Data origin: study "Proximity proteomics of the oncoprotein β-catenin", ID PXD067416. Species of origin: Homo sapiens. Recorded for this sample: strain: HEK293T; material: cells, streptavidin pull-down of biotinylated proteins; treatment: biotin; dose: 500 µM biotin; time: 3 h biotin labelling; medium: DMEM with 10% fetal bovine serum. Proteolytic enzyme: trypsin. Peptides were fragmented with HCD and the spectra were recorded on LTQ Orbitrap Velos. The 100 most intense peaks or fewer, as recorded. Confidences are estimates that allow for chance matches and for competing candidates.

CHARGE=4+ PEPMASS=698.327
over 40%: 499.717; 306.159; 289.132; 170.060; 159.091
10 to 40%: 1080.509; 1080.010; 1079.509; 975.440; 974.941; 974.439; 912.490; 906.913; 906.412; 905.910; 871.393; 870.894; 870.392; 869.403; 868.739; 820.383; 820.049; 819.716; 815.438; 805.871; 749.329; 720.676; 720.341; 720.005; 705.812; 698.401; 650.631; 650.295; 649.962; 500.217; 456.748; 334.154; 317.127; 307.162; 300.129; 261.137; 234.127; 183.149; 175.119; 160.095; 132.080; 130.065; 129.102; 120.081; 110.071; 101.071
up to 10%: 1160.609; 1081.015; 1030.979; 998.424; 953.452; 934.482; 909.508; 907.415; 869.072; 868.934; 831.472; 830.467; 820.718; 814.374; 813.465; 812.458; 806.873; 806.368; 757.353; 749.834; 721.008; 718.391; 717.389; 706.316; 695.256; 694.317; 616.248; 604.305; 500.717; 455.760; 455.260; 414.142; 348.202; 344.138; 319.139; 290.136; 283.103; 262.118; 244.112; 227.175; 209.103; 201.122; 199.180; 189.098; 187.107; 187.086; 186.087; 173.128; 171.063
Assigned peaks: Imm-Q at 101.07 | Imm-H at 110.07 | Imm-F at 120.08 | Imm-W at 159.09 | Imm-W isotope at 160.10 | internal-LS-CO at 173.13 | y1 at 175.12 | internal-GQ at 186.09 | internal-LS at 201.12 | internal-HA at 209.10 | internal-FN at 262.12 | internal-NGQ at 300.13 | a2 at 306.16 | a2 isotope at 307.16 | internal-FNG at 319.14 | b2 at 334.15 | internal-PIH at 348.20 | y7^2 at 499.72 | y7^2 isotope at 500.22 | y7^2 2nd isotope at 500.72 | b5-NH3 at 616.25 | y16^3 at 649.96 | y16^3 isotope at 650.30 | y16^3 2nd isotope at 650.63 | y5 at 695.26 | y11^2 at 705.81 | y11^2 isotope at 706.32 | y18^3 at 720.01 | y18^3 isotope at 720.34 | y18^3 2nd isotope at 720.68 | y18^3 3rd isotope at 721.01 | y12^2 at 749.33 | y12^2 isotope at 749.83 | y13^2 at 805.87 | y13^2 isotope at 806.37 | y13^2 2nd isotope at 806.87 | y21^3 at 819.72 | y21^3 isotope at 820.05 | y21^3 2nd isotope at 820.38 | y21^3 3rd isotope at 820.72 | y22^3 at 868.74 | y22^3 isotope at 869.07 | y22^3 2nd isotope at 869.40 | y14^2 at 870.39 | y14^2 isotope at 870.89 | y14^2 2nd isotope at 871.39 | y15^2 at 905.91 | y15^2 isotope at 906.41 | y15^2 2nd isotope at 906.91 | y15^2 3rd isotope at 907.42 | y16^2 at 974.44 | y16^2 isotope at 974.94 | y16^2 2nd isotope at 975.44 | y7 at 998.42 | y17^2 at 1030.98 | y18^2 at 1079.51 | y18^2 isotope at 1080.01 | y18^2 2nd isotope at 1080.51 | y18^2 3rd isotope at 1081.02
Leading candidate: WFNGQPIHAELSPVTDFREAC[Carbamidomethyl]C[Carbamidomethyl]R
Estimated confidence: 99%
Theoretical neutral mass: 2789.2802 Da; Share of listed intensity explained: 66%; Observed mass: 2789.279 Da; Order not fixed by the main ion series: N3-Q5, P13-D16, F17-R18, E19-C22